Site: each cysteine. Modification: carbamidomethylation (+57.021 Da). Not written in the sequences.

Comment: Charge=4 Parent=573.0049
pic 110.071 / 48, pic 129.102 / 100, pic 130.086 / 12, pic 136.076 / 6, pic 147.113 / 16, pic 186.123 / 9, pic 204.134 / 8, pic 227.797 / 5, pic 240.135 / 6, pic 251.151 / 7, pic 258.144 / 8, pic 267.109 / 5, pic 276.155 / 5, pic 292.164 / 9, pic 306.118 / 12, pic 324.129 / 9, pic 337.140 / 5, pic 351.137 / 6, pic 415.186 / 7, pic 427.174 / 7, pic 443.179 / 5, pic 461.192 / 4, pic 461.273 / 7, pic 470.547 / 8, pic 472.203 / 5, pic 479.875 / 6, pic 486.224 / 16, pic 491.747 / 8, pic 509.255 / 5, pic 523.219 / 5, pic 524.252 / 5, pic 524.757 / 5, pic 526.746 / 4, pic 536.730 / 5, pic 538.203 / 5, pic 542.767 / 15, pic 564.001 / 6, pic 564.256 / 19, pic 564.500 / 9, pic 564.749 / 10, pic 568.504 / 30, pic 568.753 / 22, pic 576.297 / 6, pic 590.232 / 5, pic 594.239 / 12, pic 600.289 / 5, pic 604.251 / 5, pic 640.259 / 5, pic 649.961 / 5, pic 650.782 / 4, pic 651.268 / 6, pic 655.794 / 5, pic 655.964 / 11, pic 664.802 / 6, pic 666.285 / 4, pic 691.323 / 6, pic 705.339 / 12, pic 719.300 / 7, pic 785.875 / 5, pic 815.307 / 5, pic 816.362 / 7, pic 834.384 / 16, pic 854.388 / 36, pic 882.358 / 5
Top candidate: EGHHEEGGKEDLHEEDGKEK, 99%
PTMs: none | Theoretical neutral mass: 2287.9941 Da | Precursor error: -1.6 ppm | Explained intensity: 69% | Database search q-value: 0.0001 | Species: Mus musculus | Measured neutral mass: 2287.990 Da
Fragment ions: 110.071 = imm H; 129.102 = y1-H2O; 130.086 = y1-NH3; 147.113 = y1; 186.123 = internal GK; 251.151 = internal LH; 258.144 = y2-H2O; 267.109 = internal HE; 276.155 = y2; 306.118 = b3-H2O; 324.129 = b3; 351.137 = b6-H2O++; 443.179 = b4-H2O; 461.192 = b4; 461.273 = y4; 472.203 = b9-H2O++; 486.224 = y8++; 524.252 = y14+++; 536.730 = b10-H2O++; 542.767 = y9++; 568.504 = precursor-H2O++++; 568.753 = precursor-NH3++++; 576.297 = y5; 590.232 = b5; 594.239 = b11-H2O++; 600.289 = y10++; 650.782 = b12-H2O++; 651.268 = b12-NH3++; 655.794 = y11-H2O++; 655.964 = y17+++; 664.802 = y11++; 705.339 = y6; 719.300 = b13-H2O++; 785.875 = y14++; 815.307 = b8-H2O; 816.362 = y7-H2O; 834.384 = y7

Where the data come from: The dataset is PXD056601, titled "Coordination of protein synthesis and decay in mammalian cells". The analysed material came from Mus musculus. Digestion of the proteins employed trypsin. Acquired on Orbitrap Exploris 480 with HCD.